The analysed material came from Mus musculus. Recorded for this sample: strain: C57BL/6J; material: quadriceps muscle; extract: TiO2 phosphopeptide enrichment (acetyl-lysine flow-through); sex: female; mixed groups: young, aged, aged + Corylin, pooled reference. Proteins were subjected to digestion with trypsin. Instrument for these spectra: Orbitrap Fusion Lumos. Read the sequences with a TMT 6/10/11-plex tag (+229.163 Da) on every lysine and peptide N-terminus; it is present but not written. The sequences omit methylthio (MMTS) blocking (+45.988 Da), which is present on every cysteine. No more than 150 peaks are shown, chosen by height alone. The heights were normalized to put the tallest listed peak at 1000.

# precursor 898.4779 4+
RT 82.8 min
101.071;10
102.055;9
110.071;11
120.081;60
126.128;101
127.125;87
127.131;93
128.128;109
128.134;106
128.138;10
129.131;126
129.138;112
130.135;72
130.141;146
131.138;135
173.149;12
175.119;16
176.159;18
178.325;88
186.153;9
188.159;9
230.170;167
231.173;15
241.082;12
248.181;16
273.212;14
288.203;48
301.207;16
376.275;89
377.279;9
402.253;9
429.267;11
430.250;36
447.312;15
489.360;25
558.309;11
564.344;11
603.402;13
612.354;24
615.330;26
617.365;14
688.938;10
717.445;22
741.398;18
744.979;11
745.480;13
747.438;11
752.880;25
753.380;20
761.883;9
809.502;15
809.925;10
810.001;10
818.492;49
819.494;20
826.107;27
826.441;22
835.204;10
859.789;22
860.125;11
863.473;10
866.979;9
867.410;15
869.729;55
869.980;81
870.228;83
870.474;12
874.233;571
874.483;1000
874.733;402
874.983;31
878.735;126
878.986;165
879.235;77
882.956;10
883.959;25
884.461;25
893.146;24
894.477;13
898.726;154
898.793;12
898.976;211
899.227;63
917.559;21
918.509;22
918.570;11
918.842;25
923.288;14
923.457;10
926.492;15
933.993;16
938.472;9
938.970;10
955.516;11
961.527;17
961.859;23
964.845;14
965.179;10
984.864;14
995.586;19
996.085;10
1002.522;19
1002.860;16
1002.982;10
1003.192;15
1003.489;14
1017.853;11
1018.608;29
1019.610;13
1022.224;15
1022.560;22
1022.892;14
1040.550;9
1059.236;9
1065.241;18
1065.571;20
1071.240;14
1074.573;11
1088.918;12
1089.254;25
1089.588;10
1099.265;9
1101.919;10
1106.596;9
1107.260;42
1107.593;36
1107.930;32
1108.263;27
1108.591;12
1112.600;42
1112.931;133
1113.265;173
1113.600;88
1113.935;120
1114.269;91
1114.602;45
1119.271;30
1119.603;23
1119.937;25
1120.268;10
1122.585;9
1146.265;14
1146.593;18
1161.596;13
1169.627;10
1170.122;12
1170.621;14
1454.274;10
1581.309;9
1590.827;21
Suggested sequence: AELS[Phospho]EGKCAELEEELKTVTNNLK [90%]
Chemical formula: C140[13C]16H265N32[15N]4O52PS2; Bond coverage: 12 of 22; Protein match: Tropomyosin alpha-1 chain (Tpm1, P58771); Residues: 183-205
Fragment ions: E immonium at 102.055; tag reporter at 126.128; tag reporter at 127.125; tag reporter at 127.131; tag reporter at 128.128; tag reporter at 128.134; tag reporter at 128.138; tag reporter at 129.131; tag reporter at 129.138; tag reporter at 130.135; tag reporter at 130.141; tag reporter at 131.138; tag ion at 230.170; tag ion M+1 at 231.173; a1 at 273.212; b1 at 301.207; y1 at 376.275; y1 M+1 at 377.279; a2 at 402.253; b2 at 430.250; y2 at 489.360; y3 at 603.402; b4-H3PO4 at 612.354; y4 at 717.445; b5-H3PO4 at 741.398; y9(2+) at 744.979; y9(2+) M+1 at 745.480; b10-H3PO4(2+) at 752.880; b10-H3PO4(2+) M+1 at 753.380; y10(2+) at 809.502; y10(2+) M+1 at 810.001; y5 at 818.492; y5 M+1 at 819.494; y6 at 917.559; y6 M+1 at 918.570; b13-H3PO4(2+) at 938.472; b13-H3PO4(2+) M+1 at 938.970; b14-H3PO4(2+) at 1002.982; b14-H3PO4(2+) M+1 at 1003.489; y7 at 1018.608; y7 M+1 at 1019.610; y16(2+) at 1169.627; y16(2+) M+1 at 1170.122; y16(2+) M+2 at 1170.621